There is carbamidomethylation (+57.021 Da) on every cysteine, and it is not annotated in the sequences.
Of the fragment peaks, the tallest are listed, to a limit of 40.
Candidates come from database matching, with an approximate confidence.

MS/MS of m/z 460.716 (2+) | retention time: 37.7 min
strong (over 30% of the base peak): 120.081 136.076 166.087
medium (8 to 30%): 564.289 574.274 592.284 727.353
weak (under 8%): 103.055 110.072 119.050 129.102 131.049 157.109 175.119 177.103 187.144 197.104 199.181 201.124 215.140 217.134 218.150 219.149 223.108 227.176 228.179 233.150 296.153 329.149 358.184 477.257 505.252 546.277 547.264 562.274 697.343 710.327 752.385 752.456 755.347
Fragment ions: 166.087 [y1], 329.149 [y2], 358.184 [b4], 505.252 [b5], 592.284 [b6], 755.347 [b7], 197.104 [b2-NH3], 574.274 [b6-H2O], 477.257 [a5], 564.289 [a6], 727.353 [a7], 120.081 [imm(F)], 136.076 [imm(Y)]
Sequence: RGSGFSYF (0.95)
Chemical formula: C43H57N11O12
Cleavages seen: 4 of 7
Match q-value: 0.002
Protein match: Uncharacterized protein (BOX15_Mlig004023g1, A0A267E625)
Specificity: one end was not made by the enzyme
Residues whose order the peaks leave open: R1-G4

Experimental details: Sample from Macrostomum lignano. Conditions of this sample: strain: DV1. The digesting enzyme was trypsin. Fragmentation was carried out by HCD, with Q Exactive as the instrument.